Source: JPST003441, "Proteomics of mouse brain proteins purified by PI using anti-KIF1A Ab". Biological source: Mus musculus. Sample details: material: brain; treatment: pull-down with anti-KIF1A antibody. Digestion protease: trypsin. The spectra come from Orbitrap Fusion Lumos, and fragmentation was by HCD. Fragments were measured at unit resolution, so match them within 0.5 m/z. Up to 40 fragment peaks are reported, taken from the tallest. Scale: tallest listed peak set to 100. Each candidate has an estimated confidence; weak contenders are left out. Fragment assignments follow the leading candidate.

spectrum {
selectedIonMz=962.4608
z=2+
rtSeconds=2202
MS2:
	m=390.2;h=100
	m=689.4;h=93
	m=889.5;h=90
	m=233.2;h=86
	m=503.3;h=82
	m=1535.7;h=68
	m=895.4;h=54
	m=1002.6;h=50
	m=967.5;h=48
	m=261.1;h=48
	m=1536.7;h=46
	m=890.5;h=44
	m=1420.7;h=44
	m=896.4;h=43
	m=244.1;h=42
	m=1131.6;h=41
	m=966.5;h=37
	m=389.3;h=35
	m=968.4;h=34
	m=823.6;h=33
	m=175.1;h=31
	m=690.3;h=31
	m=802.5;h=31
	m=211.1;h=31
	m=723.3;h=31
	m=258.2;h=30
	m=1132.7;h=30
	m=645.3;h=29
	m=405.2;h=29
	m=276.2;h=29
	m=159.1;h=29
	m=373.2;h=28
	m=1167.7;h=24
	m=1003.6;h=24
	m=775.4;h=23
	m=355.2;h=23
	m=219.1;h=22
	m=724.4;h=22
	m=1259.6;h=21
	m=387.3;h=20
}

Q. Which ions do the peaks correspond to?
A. [(276.2, "y2 +EK"), (390.2, "y3 +N"), (503.3, "y4 +I"), (689.4, "y5 +W"), (802.5, "y6 +L"), (889.5, "y7 +S"), (1002.6, "y8 +L"), (1131.6, "y9 +E"), (1259.6, "y10 +Q"), (1420.7, "y11 +C[+58.0055]"), (1535.7, "y12 +D"), (261.1, "b2 +FL"), (389.3, "b3 +Q"), (258.2, "y2-18"), (373.2, "y3-17"), (775.4, "b6-18"), (233.2, "a2"), (159.1, "imm W"), (690.3, "y5 isotope"), (890.5, "y7 isotope"), (1003.6, "y8 isotope"), (1132.7, "y9 isotope"), (1536.7, "y12 isotope")]

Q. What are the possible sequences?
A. FLQDC[+58.0055]QELSLWINEK, 0.99